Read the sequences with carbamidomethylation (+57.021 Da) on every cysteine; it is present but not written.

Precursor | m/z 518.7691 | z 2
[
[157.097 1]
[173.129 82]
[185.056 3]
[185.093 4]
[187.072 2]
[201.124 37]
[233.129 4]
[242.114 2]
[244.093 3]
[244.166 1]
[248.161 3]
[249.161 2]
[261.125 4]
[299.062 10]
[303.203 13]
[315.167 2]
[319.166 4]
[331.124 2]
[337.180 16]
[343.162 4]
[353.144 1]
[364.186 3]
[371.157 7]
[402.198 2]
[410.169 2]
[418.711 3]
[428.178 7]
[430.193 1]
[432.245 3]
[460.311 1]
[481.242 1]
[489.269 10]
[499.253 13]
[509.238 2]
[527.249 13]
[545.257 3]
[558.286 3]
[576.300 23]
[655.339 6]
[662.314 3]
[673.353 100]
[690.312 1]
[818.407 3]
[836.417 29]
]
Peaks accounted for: 303.203: y3 +GVK; 432.245: y4 +E; 489.269: y5 +G; 576.300: y6 +S; 673.353: y7 +P; 337.180: y7(2+); 836.417: y8 +Y; 418.711: y8(2+); 201.124: b2 +SL; 364.186: b3 +Y; 558.286: y6-H2O; 655.339: y7-H2O; 818.407: y8-H2O; 173.129: a2; 157.097: int GV; 185.093: int PS; 187.072: int GE; 233.129: int YP-CO; 242.114: int PSG; 244.093: int GEG; 261.125: int YP; 331.124: int SGEG; 343.162: int GEGV; 371.157: int PSGE; 428.178: int PSGEG; 527.249: int PSGEGV
Top hit: SLYPSGEGVK
Certainty: very strong
Lower-ranked matches: none in contention
PTMs: none | Molecular formula: C46H73N11O16 | Calculated monoisotopic mass: 1035.5237 Da | Precursor error: -0.0 ppm | Explained intensity: 87% | Cleavages seen: 6 of 9 | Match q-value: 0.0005 | Order not shown by the fragments: S1-L2, G8-K10

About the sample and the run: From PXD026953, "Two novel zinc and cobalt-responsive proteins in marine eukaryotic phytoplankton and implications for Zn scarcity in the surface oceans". The study asks how marine diatoms respond at the proteome level to scarce zinc and cobalt, and identifies two Zn/Co responsive proteins (ZCRP-A and ZCRP-B). In this dataset, Thalassiosira pseudonana cultures grown with added zinc (no cobalt) or with a range of added cobalt (no zinc) were analysed by label-free global proteomics. Experimental condition: organism: Thalassiosira pseudonana; strain: CCMP1335; material: whole cells; treatment: cobalt added (no zinc); time: log phase; medium: EDTA-buffered trace metal seawater medium. The proteins had been digested by trypsin. The peptides were measured on Q Exactive.